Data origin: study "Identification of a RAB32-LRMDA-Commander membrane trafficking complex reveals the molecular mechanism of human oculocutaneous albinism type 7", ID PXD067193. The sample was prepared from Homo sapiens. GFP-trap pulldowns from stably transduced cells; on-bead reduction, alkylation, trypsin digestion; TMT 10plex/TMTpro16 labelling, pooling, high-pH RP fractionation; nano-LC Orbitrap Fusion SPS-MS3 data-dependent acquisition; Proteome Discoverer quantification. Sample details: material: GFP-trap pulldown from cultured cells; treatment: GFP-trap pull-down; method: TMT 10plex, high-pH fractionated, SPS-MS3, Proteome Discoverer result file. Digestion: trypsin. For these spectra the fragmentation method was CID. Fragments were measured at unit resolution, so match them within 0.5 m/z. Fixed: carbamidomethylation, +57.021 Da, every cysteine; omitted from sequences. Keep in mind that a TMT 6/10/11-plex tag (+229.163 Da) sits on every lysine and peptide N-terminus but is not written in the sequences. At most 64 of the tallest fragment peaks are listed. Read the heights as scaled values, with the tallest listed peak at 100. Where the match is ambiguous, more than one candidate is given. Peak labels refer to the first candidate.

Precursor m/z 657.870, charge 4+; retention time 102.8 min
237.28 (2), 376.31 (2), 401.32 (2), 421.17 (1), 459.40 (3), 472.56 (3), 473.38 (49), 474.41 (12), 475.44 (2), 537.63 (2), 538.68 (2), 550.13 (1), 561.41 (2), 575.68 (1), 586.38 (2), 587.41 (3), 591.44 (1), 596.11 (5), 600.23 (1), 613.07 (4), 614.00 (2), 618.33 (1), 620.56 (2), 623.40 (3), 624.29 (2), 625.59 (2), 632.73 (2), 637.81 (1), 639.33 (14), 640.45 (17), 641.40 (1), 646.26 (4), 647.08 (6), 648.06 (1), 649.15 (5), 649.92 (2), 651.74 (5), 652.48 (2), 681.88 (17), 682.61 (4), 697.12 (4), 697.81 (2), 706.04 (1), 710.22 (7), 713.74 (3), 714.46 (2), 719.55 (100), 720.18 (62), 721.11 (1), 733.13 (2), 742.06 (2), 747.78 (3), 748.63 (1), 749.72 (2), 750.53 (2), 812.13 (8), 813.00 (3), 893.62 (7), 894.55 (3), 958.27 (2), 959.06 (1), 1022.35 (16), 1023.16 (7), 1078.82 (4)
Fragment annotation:
y2: 473.38
y10++: 742.06
b1: 587.41
b7++: 623.40
b8++: 697.12
b10++: 812.13
b11++: 893.62
b12++: 958.27
b13++: 1022.35
b14++: 1078.82
b2-H2O: 682.61
y2 13C: 474.41
Ranking:
1) KLEEGMVFTEYEQIPK, almost certain, 99%
Modifications: only the fixed ones
Formula: C112[13C]12H197N22[15N]3O34S
Theoretical neutral mass: 2627.4489 Da
Explained intensity: 26%
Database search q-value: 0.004
From protein: Tyrosine-protein phosphatase non-receptor type 14 (PTPN14, Q15678)
Neutral mass: 2627.451 Da
Residues the ladder does not order: L2-M6, T9-E10, P15-K16